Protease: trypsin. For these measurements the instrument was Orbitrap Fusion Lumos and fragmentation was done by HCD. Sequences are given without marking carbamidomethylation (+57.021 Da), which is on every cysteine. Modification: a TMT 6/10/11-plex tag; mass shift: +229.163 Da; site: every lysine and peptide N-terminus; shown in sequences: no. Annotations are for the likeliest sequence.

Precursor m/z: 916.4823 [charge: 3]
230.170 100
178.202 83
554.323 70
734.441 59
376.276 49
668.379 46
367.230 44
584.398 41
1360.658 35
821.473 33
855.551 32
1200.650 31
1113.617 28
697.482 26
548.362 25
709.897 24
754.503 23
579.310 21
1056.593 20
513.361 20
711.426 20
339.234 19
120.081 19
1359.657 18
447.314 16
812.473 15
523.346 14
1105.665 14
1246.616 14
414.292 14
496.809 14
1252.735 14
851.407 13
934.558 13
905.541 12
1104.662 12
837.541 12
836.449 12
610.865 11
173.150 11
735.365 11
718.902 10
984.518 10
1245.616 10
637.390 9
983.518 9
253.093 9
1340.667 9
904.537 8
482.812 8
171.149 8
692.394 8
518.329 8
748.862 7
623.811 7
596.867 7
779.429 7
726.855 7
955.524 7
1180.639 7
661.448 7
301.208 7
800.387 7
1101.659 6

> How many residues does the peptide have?
20 residues in total.

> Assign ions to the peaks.
376.276 y1 | 523.346 y2 | 637.390 y3 | 734.441 y4 | 821.473 y5 | 934.558 y6 | 1104.662 y8 | 367.230 b1 | 579.310 b3 | 692.394 b4 | 779.429 b5 | 836.449 b6 | 983.518 b7 | 1245.616 b9 | 1359.657 b10 | 748.862 b11^2 | 339.234 a1 | 955.524 a7 | 120.081 imm F | 230.170 cleaved tag | 984.518 b7 iso1 | 1105.665 y8 iso1 | 1246.616 b9 iso1

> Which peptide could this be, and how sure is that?
HPDLSGFFDNHFGLISPNFK
How sure: 99%
Alternative assignments: none
Likely co-fragmented peptide: ALVAIGTHDLDTLSGPFTYTAK (3+, m/z 917.18): 414.292 b2 | 447.314 y2 | 513.361 b3 | 548.362 y3 | 584.398 b4 | 697.482 b5 | 711.426 y4 | 754.503 b6 | 812.473 y5 | 855.551 b7 | 1056.593 y7 | 1113.617 y8 | 1200.650 y9